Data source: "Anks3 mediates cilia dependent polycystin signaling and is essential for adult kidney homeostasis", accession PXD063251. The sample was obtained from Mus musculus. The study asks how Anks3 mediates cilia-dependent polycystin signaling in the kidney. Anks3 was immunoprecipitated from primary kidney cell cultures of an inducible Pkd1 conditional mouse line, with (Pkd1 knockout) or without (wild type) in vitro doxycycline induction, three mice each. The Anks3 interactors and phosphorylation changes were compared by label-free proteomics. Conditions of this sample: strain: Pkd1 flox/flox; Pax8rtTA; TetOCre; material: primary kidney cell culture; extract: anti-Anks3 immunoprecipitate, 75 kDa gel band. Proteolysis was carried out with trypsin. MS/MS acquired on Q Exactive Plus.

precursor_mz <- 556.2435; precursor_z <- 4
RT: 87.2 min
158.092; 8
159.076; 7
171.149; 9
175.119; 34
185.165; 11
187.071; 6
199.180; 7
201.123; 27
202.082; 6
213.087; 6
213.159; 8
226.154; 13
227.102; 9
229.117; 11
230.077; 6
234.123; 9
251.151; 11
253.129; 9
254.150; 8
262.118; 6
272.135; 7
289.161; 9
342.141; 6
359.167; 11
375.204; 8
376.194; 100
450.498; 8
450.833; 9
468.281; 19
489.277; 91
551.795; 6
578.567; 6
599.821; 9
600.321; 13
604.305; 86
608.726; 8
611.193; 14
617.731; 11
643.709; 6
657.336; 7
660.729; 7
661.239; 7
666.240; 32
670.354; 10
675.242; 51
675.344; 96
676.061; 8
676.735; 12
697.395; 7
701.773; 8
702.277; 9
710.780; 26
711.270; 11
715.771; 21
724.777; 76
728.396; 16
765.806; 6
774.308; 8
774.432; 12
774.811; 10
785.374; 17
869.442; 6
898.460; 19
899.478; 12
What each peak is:
  175.119 y1
  289.161 y2
  376.194 y3
  489.277 y4
  604.305 y5
  675.344 y6
  226.154 b2
  468.281 b4
  617.731 b11²⁺
  675.242 b12²⁺
  724.777 b13²⁺
  774.308 b14²⁺
  158.092 y1-NH3
  272.135 y2-NH3
  359.167 y3-NH3
  657.336 y6-H2O
  608.726 b11-H2O²⁺
  666.240 b12-H2O²⁺
  715.771 b13-H2O²⁺
  159.076 internal AD-CO
  187.071 internal AD
  201.123 internal IS
  202.082 internal SN
  213.087 internal PD
  227.102 internal PE
  229.117 internal DI
  230.077 internal DN
  774.811 b14²⁺ M+1
Likeliest peptide: KPELPDGDNDDDVVADISNR and a calcium ion in place of two protons (+37.947 Da), position not fixed by the fragments
Chance of being right: 90%
From protein: Scinderin (Scin, Q60604); Measured neutral mass: 2220.945 Da